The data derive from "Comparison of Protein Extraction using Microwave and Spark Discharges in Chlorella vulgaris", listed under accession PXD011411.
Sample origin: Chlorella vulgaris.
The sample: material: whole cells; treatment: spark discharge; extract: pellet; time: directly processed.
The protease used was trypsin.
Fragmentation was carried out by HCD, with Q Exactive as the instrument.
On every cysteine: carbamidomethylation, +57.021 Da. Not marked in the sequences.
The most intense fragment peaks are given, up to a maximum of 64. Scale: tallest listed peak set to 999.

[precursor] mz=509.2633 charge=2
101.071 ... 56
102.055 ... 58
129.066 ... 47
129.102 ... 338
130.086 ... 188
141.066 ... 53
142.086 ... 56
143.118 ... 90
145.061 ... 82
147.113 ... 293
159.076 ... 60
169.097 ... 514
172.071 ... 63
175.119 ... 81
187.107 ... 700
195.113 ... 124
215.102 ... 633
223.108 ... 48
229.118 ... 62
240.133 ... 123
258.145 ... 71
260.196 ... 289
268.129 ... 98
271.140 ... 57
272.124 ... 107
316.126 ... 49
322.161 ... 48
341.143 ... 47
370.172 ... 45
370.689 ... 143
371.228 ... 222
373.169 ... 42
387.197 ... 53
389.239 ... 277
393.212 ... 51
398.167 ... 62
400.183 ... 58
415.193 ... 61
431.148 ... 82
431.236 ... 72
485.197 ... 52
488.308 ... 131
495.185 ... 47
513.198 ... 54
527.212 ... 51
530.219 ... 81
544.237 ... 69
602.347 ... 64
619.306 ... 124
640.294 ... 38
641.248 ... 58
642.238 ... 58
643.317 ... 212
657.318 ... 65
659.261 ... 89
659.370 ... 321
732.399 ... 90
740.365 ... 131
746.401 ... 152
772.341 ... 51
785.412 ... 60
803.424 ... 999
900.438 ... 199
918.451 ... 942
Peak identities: 102.06 -> immonium E; 129.10 -> y1-H2O; 130.09 -> y1-NH3; 145.06 -> internal-GS; 147.11 -> y1; 172.07 -> internal-GN; 187.11 -> a2; 215.10 -> b2; 229.12 -> internal-VE; 260.20 -> y2; 271.14 -> internal-GNV; 272.12 -> b3; 316.13 -> internal-GSGN; 341.14 -> b4-H2O; 371.23 -> y3-H2O; 389.24 -> y3; 393.21 -> y8-H2O^2+; 398.17 -> b5-H2O; 400.18 -> internal-GNVE; 488.31 -> y4; 513.20 -> b6-NH3; 530.22 -> b6; 602.35 -> y5; 659.37 -> y6; 746.40 -> y7; 785.41 -> y8-H2O; 803.42 -> y8; 900.44 -> y9-H2O; 918.45 -> y9
Peptide: VDGSGNVELK, probability 99%
Molecular formula: C42H72N12O17 | Error: -1.8 ppm | Bond coverage: 9 of 9 | Source protein: 33kDa oxygen evolving protein of photosystem II (D9Q98_002581, A0A9D4TTL9) | Residues: 147-156 | Organism: Chlorella vulgaris | Stretches of unproven order: none